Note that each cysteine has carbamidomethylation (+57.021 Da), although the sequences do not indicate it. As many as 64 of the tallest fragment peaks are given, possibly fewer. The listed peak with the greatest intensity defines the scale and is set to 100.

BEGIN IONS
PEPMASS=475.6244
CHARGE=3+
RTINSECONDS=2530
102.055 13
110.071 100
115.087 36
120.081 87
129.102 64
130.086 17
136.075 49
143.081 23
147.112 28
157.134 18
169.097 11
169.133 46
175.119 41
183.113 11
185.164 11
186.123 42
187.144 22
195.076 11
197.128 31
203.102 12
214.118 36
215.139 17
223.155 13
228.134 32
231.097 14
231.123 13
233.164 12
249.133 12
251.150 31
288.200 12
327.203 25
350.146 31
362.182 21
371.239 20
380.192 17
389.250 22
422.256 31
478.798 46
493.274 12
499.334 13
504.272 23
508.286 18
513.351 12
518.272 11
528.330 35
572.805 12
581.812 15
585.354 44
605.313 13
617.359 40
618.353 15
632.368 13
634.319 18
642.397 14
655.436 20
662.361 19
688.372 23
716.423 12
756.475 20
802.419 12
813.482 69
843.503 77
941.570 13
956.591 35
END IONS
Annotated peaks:
a2	115.087
b2	143.081
y1	175.119
y3^2	186.123
int INV	327.203
y3	371.239
y8^2	422.256
y9^2	478.798
y4	499.334
y10^2	528.330
y11^2	585.354
b13-17^2	617.359
y7	756.475
y8	843.503
y9	956.591
Proposed peptides:
#1 AAINVISTGVKPVR (99%)
Mods: none
Theoretical neutral mass: 1423.8511 Da
Intensity explained: 31%
Bond coverage: 9 of 13
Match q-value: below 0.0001
Protein: Cytochrome b-c1 complex subunit Rieske, mitochondrial (100114128, A0A7M6UG90)
Location: 16-29
Taxon: Nasonia vitripennis

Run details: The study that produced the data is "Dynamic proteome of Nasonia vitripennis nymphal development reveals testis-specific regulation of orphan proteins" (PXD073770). The sample was obtained from Nasonia vitripennis. The enzyme used for digestion was trypsin. The instrument was Q Exactive HF.